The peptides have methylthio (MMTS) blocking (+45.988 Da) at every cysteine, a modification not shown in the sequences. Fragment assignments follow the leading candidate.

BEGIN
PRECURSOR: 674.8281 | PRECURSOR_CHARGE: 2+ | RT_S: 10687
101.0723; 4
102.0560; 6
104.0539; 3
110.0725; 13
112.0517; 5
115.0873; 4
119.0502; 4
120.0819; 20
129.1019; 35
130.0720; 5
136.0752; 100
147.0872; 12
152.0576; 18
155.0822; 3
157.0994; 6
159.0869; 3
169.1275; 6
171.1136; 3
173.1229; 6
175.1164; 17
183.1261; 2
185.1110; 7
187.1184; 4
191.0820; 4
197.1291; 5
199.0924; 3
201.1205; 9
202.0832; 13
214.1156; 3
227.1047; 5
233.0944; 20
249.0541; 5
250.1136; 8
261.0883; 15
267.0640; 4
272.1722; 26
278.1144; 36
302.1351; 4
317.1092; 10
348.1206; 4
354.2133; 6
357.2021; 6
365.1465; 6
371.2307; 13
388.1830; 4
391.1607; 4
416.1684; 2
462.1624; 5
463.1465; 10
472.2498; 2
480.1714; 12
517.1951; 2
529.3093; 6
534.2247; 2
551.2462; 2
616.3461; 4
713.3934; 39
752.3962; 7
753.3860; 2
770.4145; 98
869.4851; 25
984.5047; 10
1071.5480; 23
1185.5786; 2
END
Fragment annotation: 136.0752 is immonium Y, 155.0822 is GP internal, 175.1164 is y_1, 197.1291 is PV internal, 202.0832 is NS internal, 250.1136 is a_2, 261.0883 is b_2-NH3, 278.1144 is b_2, 302.1351 is SDV internal, 317.1092 is NSD internal, 348.1206 is b_3-NH3, 354.2133 is y_3-NH3, 357.2021 is y_7++, 365.1465 is b_3, 462.1624 is b_4-H2O, 463.1465 is b_4-NH3, 480.1714 is b_4, 529.3093 is y_5, 616.3461 is y_6, 713.3934 is y_7, 752.3962 is y_8-H2O, 753.3860 is y_8-NH3, 770.4145 is y_8, 869.4851 is y_9, 984.5047 is y_10, 1071.5480 is y_11, 1185.5786 is y_12
Top hit: YNSDVGPSGTPVR, probability 0.99
Molecular formula: C57H89N17O21 | Intensity explained: 63%

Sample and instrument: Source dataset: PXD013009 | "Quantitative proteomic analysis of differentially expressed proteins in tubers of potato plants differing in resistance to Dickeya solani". Species: Solanum tuberosum. Conditions of this sample: material: tuber tissue. Cleavage enzyme: trypsin. MS instrument: Q Exactive.